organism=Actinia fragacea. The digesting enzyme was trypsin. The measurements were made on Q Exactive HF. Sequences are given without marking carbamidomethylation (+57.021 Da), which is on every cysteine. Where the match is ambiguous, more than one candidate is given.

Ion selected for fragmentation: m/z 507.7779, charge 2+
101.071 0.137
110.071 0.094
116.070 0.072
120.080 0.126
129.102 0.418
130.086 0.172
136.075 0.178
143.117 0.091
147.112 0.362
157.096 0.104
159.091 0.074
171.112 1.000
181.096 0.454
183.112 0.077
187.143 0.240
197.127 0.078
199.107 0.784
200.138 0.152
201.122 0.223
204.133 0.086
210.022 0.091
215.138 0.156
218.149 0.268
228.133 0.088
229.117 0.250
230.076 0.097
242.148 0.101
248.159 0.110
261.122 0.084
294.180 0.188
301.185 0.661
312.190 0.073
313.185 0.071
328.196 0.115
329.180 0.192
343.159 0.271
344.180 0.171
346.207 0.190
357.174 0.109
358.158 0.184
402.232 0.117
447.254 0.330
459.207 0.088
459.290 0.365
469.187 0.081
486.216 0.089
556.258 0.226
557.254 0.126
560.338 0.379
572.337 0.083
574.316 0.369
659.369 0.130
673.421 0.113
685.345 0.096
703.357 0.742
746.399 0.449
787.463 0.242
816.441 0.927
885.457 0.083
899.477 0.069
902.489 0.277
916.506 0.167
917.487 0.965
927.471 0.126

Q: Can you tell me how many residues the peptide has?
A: Its length is 9 residues.

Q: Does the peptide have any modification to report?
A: No reportable modification.

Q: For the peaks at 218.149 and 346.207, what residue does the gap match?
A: Observed 128.058, residue mass 128.059, matched to glutamine (Q).

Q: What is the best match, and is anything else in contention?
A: PTIEDLQAK
Est. probability: 0.99
Other contenders: none close

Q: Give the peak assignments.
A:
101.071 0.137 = imm. Q
110.071 0.094 = n/a
116.070 0.072 = n/a
120.080 0.126 = n/a
129.102 0.418 = y1-H2O+
130.086 0.172 = y1-NH3+
136.075 0.178 = n/a
143.117 0.091 = n/a
147.112 0.362 = y1+
157.096 0.104 = n/a
159.091 0.074 = n/a
171.112 1.000 = a2+
181.096 0.454 = b2-H2O+
183.112 0.077 = n/a
187.143 0.240 = int TI-CO
197.127 0.078 = int TI-H2O
199.107 0.784 = b2+
200.138 0.152 = y2-H2O+
201.122 0.223 = y2-NH3+
204.133 0.086 = n/a
210.022 0.091 = n/a
215.138 0.156 = int TI
218.149 0.268 = y2+
228.133 0.088 = n/a
229.117 0.250 = int DL
230.076 0.097 = n/a
242.148 0.101 = int LQ
248.159 0.110 = n/a
261.122 0.084 = n/a
294.180 0.188 = b3-H2O+
301.185 0.661 = n/a
312.190 0.073 = b3+
313.185 0.071 = int LQA
328.196 0.115 = y3-H2O+
329.180 0.192 = y3-NH3+
343.159 0.271 = n/a
344.180 0.171 = int TIE
346.207 0.190 = y3+
357.174 0.109 = int DLQ
358.158 0.184 = int IED
402.232 0.117 = n/a
447.254 0.330 = n/a
459.207 0.088 = int TIED
459.290 0.365 = y4+
469.187 0.081 = n/a
486.216 0.089 = int EDLQ
556.258 0.226 = b5+
557.254 0.126 = n/a
560.338 0.379 = n/a
572.337 0.083 = n/a
574.316 0.369 = y5+
659.369 0.130 = n/a
673.421 0.113 = n/a
685.345 0.096 = y6-H2O+
703.357 0.742 = y6+
746.399 0.449 = n/a
787.463 0.242 = n/a
816.441 0.927 = y7+
885.457 0.083 = n/a
899.477 0.069 = y8-H2O+
902.489 0.277 = n/a
916.506 0.167 = n/a
917.487 0.965 = y8+
927.471 0.126 = n/a

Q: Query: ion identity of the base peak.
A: The identity of the m/z 171.112 peak is a2+: the first 2 residues (PT), charge 1+, minus CO.

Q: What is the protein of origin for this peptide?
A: non-specific serine/threonine protein kinase (LOC116292725, A0A6P8HHR5, Actinia tenebrosa), residues 287 to 295.

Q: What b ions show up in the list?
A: b2, b3 and b5.

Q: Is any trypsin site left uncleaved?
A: None present.